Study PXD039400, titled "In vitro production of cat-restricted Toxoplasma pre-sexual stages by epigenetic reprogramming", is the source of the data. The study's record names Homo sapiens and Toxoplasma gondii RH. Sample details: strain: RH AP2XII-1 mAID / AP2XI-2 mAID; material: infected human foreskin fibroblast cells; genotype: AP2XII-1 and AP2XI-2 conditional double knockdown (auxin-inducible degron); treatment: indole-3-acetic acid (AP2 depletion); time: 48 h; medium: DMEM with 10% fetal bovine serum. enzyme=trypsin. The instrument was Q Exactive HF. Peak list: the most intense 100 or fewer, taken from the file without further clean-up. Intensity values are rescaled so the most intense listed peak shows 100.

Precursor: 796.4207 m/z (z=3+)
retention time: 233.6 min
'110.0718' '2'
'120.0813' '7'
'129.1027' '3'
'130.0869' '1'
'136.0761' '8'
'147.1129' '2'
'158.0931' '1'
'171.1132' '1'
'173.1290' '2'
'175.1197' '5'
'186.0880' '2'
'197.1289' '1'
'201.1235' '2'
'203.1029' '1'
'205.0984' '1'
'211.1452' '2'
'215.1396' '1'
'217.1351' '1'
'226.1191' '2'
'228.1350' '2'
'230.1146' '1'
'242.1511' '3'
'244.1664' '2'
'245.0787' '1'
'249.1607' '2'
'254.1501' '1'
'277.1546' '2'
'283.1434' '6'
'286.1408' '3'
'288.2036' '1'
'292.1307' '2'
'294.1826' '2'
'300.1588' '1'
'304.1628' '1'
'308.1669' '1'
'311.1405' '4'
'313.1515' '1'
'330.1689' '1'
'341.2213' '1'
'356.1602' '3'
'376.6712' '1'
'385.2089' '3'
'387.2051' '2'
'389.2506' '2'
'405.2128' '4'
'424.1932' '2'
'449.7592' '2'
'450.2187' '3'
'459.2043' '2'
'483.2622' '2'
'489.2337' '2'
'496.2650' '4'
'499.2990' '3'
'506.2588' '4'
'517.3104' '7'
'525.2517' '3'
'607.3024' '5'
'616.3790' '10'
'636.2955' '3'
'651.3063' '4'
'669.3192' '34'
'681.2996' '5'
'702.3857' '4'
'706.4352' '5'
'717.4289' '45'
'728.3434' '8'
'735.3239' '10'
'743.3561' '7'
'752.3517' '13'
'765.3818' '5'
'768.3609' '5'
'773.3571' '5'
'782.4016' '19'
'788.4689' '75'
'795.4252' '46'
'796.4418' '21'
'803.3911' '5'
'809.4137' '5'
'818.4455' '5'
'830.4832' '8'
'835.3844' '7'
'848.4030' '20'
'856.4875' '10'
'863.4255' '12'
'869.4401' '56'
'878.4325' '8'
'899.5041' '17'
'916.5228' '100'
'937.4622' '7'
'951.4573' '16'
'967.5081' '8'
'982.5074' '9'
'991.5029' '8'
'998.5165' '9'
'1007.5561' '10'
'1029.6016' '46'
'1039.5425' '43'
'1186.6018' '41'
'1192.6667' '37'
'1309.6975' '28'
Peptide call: YFAGNQALTTQYLQATVQTLR
Reliability: near certain, 99%
Explained intensity: 44%; Bond coverage: 12 of 20; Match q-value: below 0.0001; Protein: RING-type E3 ubiquitin transferase (BN1205_079755, V5BD48); Taxon: Toxoplasma gondii; Observed mass: 2386.240 Da
Ion assignments:
| m/z | ion |
|---|---|
| 120.0813 | imm. F |
| 136.0761 | imm. Y |
| 158.0931 | y1-NH3 |
| 173.1290 | internal TV-CO |
| 175.1197 | y1 |
| 197.1289 | internal LT-H2O |
| 201.1235 | internal TV |
| 203.1029 | internal TT |
| 215.1396 | internal LT |
| 228.1350 | internal VQ |
| 230.1146 | internal TQ |
| 242.1511 | internal LQ |
| 249.1607 | internal YL-CO |
| 277.1546 | internal YL |
| 283.1434 | a2 |
| 288.2036 | y2 |
| 292.1307 | internal QY |
| 311.1405 | b2 |
| 389.2506 | y3 |
| 405.2128 | internal QYL |
| 449.7592 | y8-H2O(2+) |
| 499.2990 | y4-H2O |
| 506.2588 | internal TQYL |
| 517.3104 | y4 |
| 616.3790 | y5 |
| 681.2996 | b6 |
| 702.3857 | y12-H2O(2+) |
| 717.4289 | y6 |
| 788.4689 | y7 |
| 848.4030 | b8-NH3 |
| 899.5041 | y8-NH3 |
| 916.5228 | y8 |
| 1029.6016 | y9 |
| 1192.6667 | y10 |